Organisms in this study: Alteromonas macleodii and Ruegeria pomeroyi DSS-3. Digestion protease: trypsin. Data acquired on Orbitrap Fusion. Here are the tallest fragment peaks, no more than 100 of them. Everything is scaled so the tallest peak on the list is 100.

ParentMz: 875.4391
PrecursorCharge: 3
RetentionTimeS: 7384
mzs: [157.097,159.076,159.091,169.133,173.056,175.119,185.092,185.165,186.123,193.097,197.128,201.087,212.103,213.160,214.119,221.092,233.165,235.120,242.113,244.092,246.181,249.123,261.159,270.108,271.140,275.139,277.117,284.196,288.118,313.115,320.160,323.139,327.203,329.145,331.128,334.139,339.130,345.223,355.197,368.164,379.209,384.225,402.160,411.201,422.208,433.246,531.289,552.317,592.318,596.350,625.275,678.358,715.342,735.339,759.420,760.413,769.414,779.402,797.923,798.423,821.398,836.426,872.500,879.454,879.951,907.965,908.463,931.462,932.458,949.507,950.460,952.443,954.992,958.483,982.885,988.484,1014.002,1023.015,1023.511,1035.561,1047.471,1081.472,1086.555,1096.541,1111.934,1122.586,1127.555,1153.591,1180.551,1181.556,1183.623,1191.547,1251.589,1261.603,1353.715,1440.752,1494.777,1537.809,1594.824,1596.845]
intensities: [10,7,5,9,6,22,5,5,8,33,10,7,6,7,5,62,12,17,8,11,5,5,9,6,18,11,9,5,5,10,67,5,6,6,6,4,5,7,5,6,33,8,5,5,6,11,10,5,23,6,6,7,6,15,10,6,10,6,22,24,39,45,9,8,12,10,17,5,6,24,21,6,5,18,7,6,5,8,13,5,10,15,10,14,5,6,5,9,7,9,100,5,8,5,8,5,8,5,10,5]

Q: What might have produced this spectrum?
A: GYVLFETGYGPSGLPHIGTFGEVAR, probability 99%

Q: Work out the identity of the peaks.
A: 157.10 [int PS-CO], 159.08 [int TG], 175.12 [y_1], 185.09 [int PS], 185.17 [int VL-CO], 193.10 [a_2], 213.16 [int VL], 221.09 [b_2], 233.17 [int LF-CO], 235.12 [int PH], 242.11 [int GPS], 249.12 [int TF], 261.16 [int LF], 270.11 [int ETG-H2O], 277.12 [int FE], 288.12 [int ETG], 320.16 [b_3], 334.14 [int FGE], 345.22 [y_3], 355.20 [int PSGL], 433.25 [b_4], 531.29 [y_5], 592.32 [y_11++], 678.36 [y_6], 760.41 [y_15-H2O++], 769.41 [y_15++], 779.40 [y_7], 797.92 [y_16++], 798.42 [y_16++ isotope], 836.43 [y_8], 879.45 [y_17++], 879.95 [y_17++ isotope], 907.97 [y_18++], 908.46 [y_18++ isotope], 949.51 [y_9], 958.48 [y_19++], 1014.00 [y_20-H2O++], 1023.02 [y_20++], 1023.51 [y_20++ isotope], 1086.56 [y_10], 1096.54 [y_21++], 1183.62 [y_11], 1353.72 [y_13], 1440.75 [y_14], 1537.81 [y_15], 1594.82 [y_16]

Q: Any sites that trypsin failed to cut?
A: Missed cleavages: none.

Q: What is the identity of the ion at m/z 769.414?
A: The peak at m/z 769.414 is the ion y_15++, which here means the last 15 residues (PSGLPHIGTFGEVAR), charge 2+.

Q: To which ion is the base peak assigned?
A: That's y_11 at m/z 1183.623, in other words the last 11 residues (PHIGTFGEVAR), charge 1+.

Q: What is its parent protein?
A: Lysine--tRNA ligase (lysS, Q5LW87, Ruegeria pomeroyi), residues 58 to 82.